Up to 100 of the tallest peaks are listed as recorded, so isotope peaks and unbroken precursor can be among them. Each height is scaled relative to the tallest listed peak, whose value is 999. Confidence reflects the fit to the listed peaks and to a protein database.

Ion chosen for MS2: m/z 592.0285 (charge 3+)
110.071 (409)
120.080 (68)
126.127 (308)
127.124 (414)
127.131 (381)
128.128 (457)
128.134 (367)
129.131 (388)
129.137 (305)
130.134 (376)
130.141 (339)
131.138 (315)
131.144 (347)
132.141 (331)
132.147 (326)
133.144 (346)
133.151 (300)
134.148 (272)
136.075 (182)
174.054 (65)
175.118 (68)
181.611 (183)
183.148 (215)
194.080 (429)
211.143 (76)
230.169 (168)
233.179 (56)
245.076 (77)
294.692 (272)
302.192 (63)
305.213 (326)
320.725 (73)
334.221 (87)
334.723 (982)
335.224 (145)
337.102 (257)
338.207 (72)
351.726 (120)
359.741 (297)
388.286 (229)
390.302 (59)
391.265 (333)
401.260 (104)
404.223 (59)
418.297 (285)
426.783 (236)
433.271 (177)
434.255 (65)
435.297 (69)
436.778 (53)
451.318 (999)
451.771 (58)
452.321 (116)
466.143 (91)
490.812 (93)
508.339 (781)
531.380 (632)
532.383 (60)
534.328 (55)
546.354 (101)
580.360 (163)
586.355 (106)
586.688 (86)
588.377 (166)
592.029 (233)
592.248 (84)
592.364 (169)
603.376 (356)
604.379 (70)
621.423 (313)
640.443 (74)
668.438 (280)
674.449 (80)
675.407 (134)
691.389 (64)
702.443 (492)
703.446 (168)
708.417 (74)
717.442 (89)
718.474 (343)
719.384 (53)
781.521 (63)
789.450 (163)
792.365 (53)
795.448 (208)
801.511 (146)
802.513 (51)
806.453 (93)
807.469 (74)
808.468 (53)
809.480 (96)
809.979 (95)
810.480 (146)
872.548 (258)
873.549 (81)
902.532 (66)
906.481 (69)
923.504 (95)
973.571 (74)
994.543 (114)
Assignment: (tmtpro)-QLGVVALNSHK(tmtpro)
ID confidence: secure
Mods: a TMTpro tag on the N-terminus and a TMTpro tag on K11
Share of listed intensity explained: 53%
Backbone bonds with an ion: 10 of 10
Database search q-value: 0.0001
Source protein: Ubinuclein-2 (UBN2, Q6ZU65)
Location: 300-310
Organism: Homo sapiens
Residues whose order the peaks leave open: none
Annotated peaks: y1 at 451.32, y2 at 588.38, y2++ at 294.69, y3 at 675.41, y3++ at 338.21, y4 at 789.45, y5 at 902.53, y5++ at 451.77, y6 at 973.57, y8++ at 586.36, b1 at 433.27, b2 at 546.35, b3 at 603.38, b4 at 702.44, b5 at 801.51, b6 at 872.55, a4 at 674.45, prec+++ at 592.03, immonium H at 110.07, cleaved tag at 305.21, reporter at 126.13, reporter at 127.12, reporter at 127.13, reporter at 128.13, reporter at 128.13, reporter at 129.13, reporter at 129.14, reporter at 130.13, reporter at 130.14, reporter at 131.14, reporter at 131.14, reporter at 132.14, reporter at 132.15, reporter at 133.14, reporter at 133.15, reporter at 134.15, y1 iso1 at 452.32, prec+++ iso1 at 592.36, b3 iso1 at 604.38, b4 iso1 at 703.45, b5 iso1 at 802.51, b6 iso1 at 873.55

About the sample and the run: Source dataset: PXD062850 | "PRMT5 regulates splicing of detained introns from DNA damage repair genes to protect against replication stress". Source organism: Homo sapiens. Sample details: material: Merkel cell carcinoma cells. Protease for the digest: trypsin. Fragmentation was carried out by HCD, with Orbitrap Eclipse as the instrument.